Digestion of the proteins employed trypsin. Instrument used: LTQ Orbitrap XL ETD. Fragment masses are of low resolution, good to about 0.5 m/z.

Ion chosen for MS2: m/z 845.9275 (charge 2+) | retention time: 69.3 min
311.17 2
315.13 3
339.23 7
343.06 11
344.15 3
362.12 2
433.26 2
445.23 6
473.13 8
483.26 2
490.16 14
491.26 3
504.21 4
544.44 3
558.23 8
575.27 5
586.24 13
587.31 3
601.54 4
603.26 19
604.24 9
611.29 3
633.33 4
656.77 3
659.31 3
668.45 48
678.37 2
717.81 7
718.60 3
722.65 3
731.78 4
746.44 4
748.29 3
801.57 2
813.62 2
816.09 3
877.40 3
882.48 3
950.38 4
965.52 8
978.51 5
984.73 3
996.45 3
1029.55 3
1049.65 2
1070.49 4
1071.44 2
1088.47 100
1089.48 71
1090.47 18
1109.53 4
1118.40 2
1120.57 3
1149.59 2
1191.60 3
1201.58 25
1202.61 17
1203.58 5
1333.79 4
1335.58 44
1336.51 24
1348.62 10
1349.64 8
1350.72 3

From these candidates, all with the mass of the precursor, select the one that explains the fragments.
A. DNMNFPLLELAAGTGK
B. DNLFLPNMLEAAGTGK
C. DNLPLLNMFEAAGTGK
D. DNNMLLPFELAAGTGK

B fits best.

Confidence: 0.99
Fragment matches:
m/z 315.13: a3
m/z 343.06: b3
m/z 362.12: y4
m/z 433.26: y5
m/z 473.13: b4-NH3
m/z 490.16: b4
m/z 491.26: b4 iso1
m/z 504.21: y6
m/z 575.27: a5
m/z 586.24: b5-NH3
m/z 587.31: b5-NH3 iso1
m/z 603.26: b5
m/z 604.24: b5 iso1
m/z 633.33: y7
m/z 746.44: y8
m/z 877.40: y9
m/z 1070.49: y11-H2O
m/z 1088.47: y11
m/z 1089.48: y11 iso1
m/z 1201.58: y12
m/z 1202.61: y12 iso1
m/z 1348.62: y13
m/z 1349.64: y13 iso1